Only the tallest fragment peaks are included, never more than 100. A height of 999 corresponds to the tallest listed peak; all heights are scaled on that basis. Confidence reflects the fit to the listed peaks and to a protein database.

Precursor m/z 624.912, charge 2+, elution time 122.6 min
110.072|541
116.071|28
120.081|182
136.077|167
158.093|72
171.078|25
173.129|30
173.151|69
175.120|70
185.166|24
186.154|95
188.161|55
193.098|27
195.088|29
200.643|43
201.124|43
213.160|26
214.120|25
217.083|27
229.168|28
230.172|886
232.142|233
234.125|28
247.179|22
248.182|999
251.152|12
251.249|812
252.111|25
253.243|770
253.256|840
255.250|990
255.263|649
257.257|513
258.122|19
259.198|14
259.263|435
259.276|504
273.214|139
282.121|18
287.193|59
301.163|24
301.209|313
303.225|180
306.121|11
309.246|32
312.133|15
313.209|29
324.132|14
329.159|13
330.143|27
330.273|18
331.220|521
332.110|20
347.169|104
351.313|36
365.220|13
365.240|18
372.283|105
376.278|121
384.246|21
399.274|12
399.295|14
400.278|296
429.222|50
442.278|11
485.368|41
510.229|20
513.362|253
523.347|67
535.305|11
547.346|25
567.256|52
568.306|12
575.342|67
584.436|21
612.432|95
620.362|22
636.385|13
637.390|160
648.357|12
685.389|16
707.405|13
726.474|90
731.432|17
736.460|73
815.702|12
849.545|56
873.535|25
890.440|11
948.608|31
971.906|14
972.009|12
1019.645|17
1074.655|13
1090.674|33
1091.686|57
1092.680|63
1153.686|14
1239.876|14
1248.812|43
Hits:
* [TMT6plex]-AVLVNFK[TMT6plex] (prob. 0.99)
Modified residues: a TMT 6/10/11-plex tag on the N-terminus and a TMT 6/10/11-plex tag on K7
Molecular formula: C54[13C]8H103N11[15N]2O13
Monoisotopic mass: 1247.8007 Da
Share of listed intensity explained: 23%
Backbone bonds with an ion: 6 of 6
Specificity: one end was not made by the enzyme
Order not shown by the fragments: none
Fragment matches: 120.081 (F immonium); 230.172 (cleaved tag); 273.214 (a1); 301.209 (b1); 372.283 (a2); 376.278 (y1); 400.278 (b2); 485.368 (a3); 513.362 (b3); 523.347 (y2); 584.436 (a4); 612.432 (b4); 620.362 (y3-NH3); 637.390 (y3); 726.474 (b5); 736.460 (y4); 849.545 (y5); 948.608 (y6); 1248.812 (prec)

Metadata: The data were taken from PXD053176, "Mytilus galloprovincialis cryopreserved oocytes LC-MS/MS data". Species sampled: Mytilus galloprovincialis. Proteins were subjected to digestion with trypsin. MS instrument: LTQ Orbitrap Elite.